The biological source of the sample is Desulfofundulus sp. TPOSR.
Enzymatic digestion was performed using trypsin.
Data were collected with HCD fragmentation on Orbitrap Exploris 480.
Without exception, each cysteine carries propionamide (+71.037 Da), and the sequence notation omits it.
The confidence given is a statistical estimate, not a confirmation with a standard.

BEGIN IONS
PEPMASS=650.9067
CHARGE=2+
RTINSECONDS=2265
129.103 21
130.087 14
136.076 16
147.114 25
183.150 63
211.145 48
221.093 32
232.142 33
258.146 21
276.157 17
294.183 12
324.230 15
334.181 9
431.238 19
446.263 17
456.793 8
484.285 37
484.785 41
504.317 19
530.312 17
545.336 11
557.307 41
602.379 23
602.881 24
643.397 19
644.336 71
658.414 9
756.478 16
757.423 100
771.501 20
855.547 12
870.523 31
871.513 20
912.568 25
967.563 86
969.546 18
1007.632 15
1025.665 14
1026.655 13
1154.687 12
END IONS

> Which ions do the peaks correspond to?
147.114 -> y1 +K, 276.157 -> y2 +E, 446.263 -> y4 +GL, 545.336 -> y5 +V, 658.414 -> y6 +I, 771.501 -> y7 +I, 1007.632 -> y9 +HV, 504.317 -> y9++, 602.379 -> y11++ +PV, 294.183 -> b3 +PPV, 431.238 -> b4 +H, 530.312 -> b5 +V, 643.397 -> b6 +I, 756.478 -> b7 +I, 855.547 -> b8 +V, 912.568 -> b9 +G, 456.793 -> b9++, 1025.665 -> b10 +L, 1154.687 -> b11 +E, 129.103 -> y1-H2O, 130.087 -> y1-NH3, 258.146 -> y2-H2O, 602.881 -> y11++ M+1

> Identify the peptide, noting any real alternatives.
PPVHVIIVGLEK
Est. probability: 0.99

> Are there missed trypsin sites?
None present.

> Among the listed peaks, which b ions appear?
b3, b4, b5, b6, b7, b8, b9, b10 and b11.

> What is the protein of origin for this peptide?
Iron-sulfur cluster-binding protein (SAMN02745219_00336, A0A1M6B7J8, Desulfofundulus thermosubterraneus), residues 227 to 238.